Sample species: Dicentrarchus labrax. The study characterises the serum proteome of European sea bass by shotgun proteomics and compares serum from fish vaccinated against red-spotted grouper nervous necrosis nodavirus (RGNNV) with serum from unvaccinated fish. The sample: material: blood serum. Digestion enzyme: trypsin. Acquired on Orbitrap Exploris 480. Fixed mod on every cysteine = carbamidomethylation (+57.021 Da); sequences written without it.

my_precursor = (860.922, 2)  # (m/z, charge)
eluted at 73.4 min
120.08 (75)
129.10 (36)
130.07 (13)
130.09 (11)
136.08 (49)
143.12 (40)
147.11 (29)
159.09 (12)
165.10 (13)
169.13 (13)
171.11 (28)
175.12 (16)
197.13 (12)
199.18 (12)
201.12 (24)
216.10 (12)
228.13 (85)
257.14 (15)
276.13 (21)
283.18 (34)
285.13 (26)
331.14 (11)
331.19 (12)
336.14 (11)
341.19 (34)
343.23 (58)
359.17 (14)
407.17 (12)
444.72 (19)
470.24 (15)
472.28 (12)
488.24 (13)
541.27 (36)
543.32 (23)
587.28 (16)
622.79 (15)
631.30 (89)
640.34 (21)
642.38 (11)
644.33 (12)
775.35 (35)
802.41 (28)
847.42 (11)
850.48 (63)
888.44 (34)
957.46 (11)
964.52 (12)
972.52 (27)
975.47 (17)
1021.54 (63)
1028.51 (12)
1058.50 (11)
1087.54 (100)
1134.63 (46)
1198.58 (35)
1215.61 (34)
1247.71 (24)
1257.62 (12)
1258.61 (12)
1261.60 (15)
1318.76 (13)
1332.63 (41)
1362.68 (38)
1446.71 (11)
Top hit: AVGMFQN(+0.98)GICVAEPVK (very high, 99%)
Modifications: deamidation on N7 | Formula: C75H121N19O23S2 | Calculated monoisotopic mass: 1719.8324 Da | Cleavages seen: 12 of 15
Peak annotations: 120.08 (imm(F)); 129.10 (y1-H2O); 130.09 (y1-NH3); 143.12 (a2); 147.11 (y1); 171.11 (b2); 228.13 (b3); 336.14 (int(GMF)); 343.23 (y3); 359.17 (b4); 407.17 (int(MFQ)); 472.28 (y4); 488.24 (b5-H2O); 543.32 (y5); 642.38 (y6); 802.41 (y7); 972.52 (y9); 1087.54 (y10); 1198.58 (y11-NH3); 1215.61 (y11); 1362.68 (y12)